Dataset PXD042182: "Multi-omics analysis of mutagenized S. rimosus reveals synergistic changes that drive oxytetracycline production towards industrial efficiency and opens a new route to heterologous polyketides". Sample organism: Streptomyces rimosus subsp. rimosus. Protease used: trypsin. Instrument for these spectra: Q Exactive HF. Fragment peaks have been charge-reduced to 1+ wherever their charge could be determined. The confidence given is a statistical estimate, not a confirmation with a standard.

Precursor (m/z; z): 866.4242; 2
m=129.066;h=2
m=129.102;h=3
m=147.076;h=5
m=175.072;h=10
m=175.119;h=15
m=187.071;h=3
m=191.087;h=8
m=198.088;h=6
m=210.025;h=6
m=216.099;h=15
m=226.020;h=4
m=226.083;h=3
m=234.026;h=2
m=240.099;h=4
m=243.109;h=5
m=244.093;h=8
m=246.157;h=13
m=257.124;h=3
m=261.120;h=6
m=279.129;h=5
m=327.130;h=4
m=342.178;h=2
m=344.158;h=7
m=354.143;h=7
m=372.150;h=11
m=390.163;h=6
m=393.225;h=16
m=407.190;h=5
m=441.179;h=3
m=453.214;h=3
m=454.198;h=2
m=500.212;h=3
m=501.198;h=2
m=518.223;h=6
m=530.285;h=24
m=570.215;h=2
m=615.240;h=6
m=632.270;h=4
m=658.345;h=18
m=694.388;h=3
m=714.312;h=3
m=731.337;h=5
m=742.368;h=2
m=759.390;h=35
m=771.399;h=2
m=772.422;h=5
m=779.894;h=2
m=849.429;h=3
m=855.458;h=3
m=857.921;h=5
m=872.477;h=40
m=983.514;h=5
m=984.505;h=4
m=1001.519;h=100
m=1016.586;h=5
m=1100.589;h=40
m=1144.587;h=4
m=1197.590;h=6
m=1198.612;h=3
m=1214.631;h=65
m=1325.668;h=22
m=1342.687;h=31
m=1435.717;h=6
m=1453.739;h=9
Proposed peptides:
#1 SSSQQNVELTQHFAR, secure
Precursor error: +0.1 ppm
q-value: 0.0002
From protein: Methionine--tRNA ligase (metG, A0ABY3Z3T8)
Residues: 95-109
Taxon: Streptomyces rimosus
Measured neutral mass: 1730.834 Da
Assignments:
m=129.066;h=2 (unassigned)
m=129.102;h=3 (unassigned)
m=147.076;h=5 (a2)
m=175.072;h=10 (b2)
m=175.119;h=15 (y1)
m=187.071;h=3 (unassigned)
m=191.087;h=8 (unassigned)
m=198.088;h=6 (SQ-18 internal)
m=210.025;h=6 (unassigned)
m=216.099;h=15 (SQ internal)
m=226.020;h=4 (unassigned)
m=226.083;h=3 (unassigned)
m=234.026;h=2 (unassigned)
m=240.099;h=4 (unassigned)
m=243.109;h=5 (QN internal)
m=244.093;h=8 (b3-18)
m=246.157;h=13 (y2)
m=257.124;h=3 (QQ internal)
m=261.120;h=6 (unassigned)
m=279.129;h=5 (unassigned)
m=327.130;h=4 (unassigned)
m=342.178;h=2 (QNV internal)
m=344.158;h=7 (SQQ internal)
m=354.143;h=7 (unassigned)
m=372.150;h=11 (b4-18)
m=390.163;h=6 (b4)
m=393.225;h=16 (y3)
m=407.190;h=5 (unassigned)
m=441.179;h=3 (unassigned)
m=453.214;h=3 (unassigned)
m=454.198;h=2 (unassigned)
m=500.212;h=3 (b5-18)
m=501.198;h=2 (b5-17)
m=518.223;h=6 (b5)
m=530.285;h=24 (y4)
m=570.215;h=2 (unassigned)
m=615.240;h=6 (b6-17)
m=632.270;h=4 (b6)
m=658.345;h=18 (y5)
m=694.388;h=3 (unassigned)
m=714.312;h=3 (b7-17)
m=731.337;h=5 (b7)
m=742.368;h=2 (y6-17)
m=759.390;h=35 (y6)
m=771.399;h=2 (unassigned)
m=772.422;h=5 (unassigned)
m=779.894;h=2 (unassigned)
m=849.429;h=3 (unassigned)
m=855.458;h=3 (unassigned)
m=857.921;h=5 (parent-17^2+)
m=872.477;h=40 (y7)
m=983.514;h=5 (y8-18)
m=984.505;h=4 (unassigned)
m=1001.519;h=100 (y8)
m=1016.586;h=5 (unassigned)
m=1100.589;h=40 (y9)
m=1144.587;h=4 (unassigned)
m=1197.590;h=6 (unassigned)
m=1198.612;h=3 (unassigned)
m=1214.631;h=65 (y10)
m=1325.668;h=22 (y11-17)
m=1342.687;h=31 (y11)
m=1435.717;h=6 (unassigned)
m=1453.739;h=9 (unassigned)